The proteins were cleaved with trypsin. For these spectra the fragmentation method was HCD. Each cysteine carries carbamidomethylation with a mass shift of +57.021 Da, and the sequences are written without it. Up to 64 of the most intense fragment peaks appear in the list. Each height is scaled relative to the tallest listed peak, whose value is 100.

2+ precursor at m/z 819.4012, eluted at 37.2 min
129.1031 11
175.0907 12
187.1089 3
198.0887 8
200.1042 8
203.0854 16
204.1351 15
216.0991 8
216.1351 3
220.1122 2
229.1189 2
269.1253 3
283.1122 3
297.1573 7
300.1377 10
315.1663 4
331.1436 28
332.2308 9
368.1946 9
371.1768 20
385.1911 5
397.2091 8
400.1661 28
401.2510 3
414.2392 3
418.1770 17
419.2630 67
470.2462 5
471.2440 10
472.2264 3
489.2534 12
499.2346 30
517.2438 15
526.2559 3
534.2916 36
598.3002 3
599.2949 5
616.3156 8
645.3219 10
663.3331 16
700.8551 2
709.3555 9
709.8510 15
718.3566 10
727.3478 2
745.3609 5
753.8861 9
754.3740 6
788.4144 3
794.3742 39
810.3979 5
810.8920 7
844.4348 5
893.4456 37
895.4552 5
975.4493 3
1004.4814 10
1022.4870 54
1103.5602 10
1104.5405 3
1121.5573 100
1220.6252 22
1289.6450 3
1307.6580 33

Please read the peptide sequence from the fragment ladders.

The 2+ precursor ion, m/z 819.4012, has neutral mass 1636.788 Da.

Stepping through the y ions from the C-terminus, beginning from water plus a proton (19.018):
y2 204.1351: +185.1173 = a gap (could be G + K, in either order)
y3 332.2308: +128.0957 = K
y4 419.2630: +87.0322 = S
y5 534.2916: +115.0286 = D
y6 663.3331: +129.0415 = E
y7 794.3742: +131.0411 = M
y8 893.4456: +99.0714 = V
y9 1022.4870: +129.0414 = E
y10 1121.5573: +99.0703 = V
y11 1220.6252: +99.0679 = V
y12 1307.6580: +87.0328 = S
Gap from the last y ion to MH+: 330.14 = residues left unassigned

b ladder, read from the N-terminal end, beginning with a proton (1.007):
b2 203.0854: +202.0781 = a gap (could be A + M, or D + S, or T + T, in either order)
b3 331.1436: +128.0582 = Q
b4 418.1770: +87.0334 = S
b5 517.2438: +99.0668 = V
b6 616.3156: +99.0718 = V
b7 745.3609: +129.0453 = E
b8 844.4348: +99.0739 = V

The steps fix <202.0781>QSVVEVMEDSK<185.1173>, where a mass stands for residues that they leave open.

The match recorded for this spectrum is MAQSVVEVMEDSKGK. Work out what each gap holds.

202.0781 Da is MA, whose residues add up to 202.078.
185.1173 Da is GK, whose residues add up to 185.116.
Its calculated mass is 1636.780 Da, and the precursor gives 1636.788.

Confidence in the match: very high, 99%
Marked peaks: 129.1031 is y1-18, 175.0907 is a2, 187.1089 is y2-17, 198.0887 is int QS-18, 200.1042 is int AQ, 203.0854 is b2, 204.1351 is y2, 216.0991 is int QS, 216.1351 is int SK, 229.1189 is int VE, 297.1573 is int QSV-18, 315.1663 is int QSV, 331.1436 is b3, 332.2308 is y3, 400.1661 is b4-18, 401.2510 is y4-18, 414.2392 is int QSVV, 418.1770 is b4, 419.2630 is y4, 489.2534 is a5, 499.2346 is b5-18, 517.2438 is b5, 534.2916 is y5, 598.3002 is b6-18, 616.3156 is b6, 645.3219 is y6-18, 663.3331 is y6, 709.3555 is y13-18^2+, 709.8510 is y13-17^2+, 718.3566 is y13^2+, 727.3478 is b7-18, 745.3609 is b7, 753.8861 is y14^2+, 794.3742 is y7, 810.3979 is precursor-18^2+, 810.8920 is precursor-17^2+, 844.4348 is b8, 893.4456 is y8, 1004.4814 is y9-18, 1022.4870 is y9, 1121.5573 is y10, 1220.6252 is y11, 1289.6450 is y12-18, 1307.6580 is y12